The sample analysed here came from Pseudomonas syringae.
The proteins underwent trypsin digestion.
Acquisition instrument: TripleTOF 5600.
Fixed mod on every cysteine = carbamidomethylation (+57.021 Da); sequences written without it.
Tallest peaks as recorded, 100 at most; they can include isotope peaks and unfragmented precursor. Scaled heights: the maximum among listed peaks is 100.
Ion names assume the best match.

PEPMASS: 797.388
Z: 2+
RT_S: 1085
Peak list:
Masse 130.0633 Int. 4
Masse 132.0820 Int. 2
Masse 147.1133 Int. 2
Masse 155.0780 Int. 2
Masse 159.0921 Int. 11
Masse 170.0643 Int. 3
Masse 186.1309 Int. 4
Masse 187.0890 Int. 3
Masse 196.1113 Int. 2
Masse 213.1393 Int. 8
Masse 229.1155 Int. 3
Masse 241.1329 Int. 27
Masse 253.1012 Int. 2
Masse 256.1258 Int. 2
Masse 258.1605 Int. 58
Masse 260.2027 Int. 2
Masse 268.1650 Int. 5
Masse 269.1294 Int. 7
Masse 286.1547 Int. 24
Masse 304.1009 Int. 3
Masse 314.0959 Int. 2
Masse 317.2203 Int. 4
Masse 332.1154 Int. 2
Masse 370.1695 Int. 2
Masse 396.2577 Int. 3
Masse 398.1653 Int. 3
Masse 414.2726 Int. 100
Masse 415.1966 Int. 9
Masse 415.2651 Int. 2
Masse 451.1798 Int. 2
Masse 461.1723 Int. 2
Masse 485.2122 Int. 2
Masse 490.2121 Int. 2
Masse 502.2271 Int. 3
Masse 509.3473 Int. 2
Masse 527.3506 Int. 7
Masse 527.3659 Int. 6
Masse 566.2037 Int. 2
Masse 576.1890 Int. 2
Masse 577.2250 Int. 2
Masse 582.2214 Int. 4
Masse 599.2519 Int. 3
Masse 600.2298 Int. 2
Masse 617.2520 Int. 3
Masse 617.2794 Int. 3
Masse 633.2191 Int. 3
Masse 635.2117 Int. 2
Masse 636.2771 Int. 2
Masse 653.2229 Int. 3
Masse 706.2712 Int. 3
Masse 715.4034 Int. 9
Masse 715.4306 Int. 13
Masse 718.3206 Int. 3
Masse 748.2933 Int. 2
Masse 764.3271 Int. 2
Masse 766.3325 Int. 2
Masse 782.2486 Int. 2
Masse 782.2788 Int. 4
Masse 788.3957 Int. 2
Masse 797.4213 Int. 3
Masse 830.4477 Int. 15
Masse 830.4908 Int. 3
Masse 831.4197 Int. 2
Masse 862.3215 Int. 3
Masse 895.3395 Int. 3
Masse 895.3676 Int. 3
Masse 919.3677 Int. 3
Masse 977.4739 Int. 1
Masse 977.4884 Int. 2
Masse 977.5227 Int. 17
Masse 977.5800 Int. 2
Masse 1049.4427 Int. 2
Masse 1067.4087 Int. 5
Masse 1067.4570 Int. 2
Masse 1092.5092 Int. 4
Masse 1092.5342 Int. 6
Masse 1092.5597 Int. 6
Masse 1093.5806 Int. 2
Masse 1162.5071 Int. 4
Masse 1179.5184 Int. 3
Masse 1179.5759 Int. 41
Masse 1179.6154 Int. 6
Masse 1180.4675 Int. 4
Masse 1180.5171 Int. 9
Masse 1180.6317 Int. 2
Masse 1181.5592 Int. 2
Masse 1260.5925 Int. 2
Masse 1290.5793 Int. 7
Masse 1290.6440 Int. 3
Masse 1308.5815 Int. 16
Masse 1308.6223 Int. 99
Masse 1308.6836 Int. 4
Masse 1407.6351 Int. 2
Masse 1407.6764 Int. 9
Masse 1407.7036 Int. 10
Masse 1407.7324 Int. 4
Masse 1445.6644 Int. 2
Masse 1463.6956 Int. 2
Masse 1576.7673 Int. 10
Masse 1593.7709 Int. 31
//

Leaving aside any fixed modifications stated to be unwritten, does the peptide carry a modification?
The answer is no.

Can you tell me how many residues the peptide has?
14 residues long.

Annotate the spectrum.
147.11 → y1 +K
260.20 → y2 +L
317.22 → y3 +G
414.27 → y4 +P
527.35 → y5 +I
715.43 → y7 +GM
830.45 → y8 +D
977.52 → y9 +F
1092.53 → y10 +D
1179.58 → y11 +S
1308.62 → y12 +E
1407.68 → y13 +V
286.15 → b2 +WV
415.20 → b3 +E
502.23 → b4 +S
617.25 → b5 +D
764.33 → b6 +F
1067.41 → b9 +DGM
1180.52 → b10 +I
1290.58 → y12-H2O
599.25 → b5-H2O
1162.51 → b10-H2O
258.16 → a2
788.40 → p-H2O(2+)
1593.77 → p
268.17 → int. IPG
159.09 → imm(W)

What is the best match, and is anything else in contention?
WVESDFDGMIPGLK
Conf.: 0.99
Other candidates: none close

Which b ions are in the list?
b2, b3, b4, b5, b6, b9 and b10.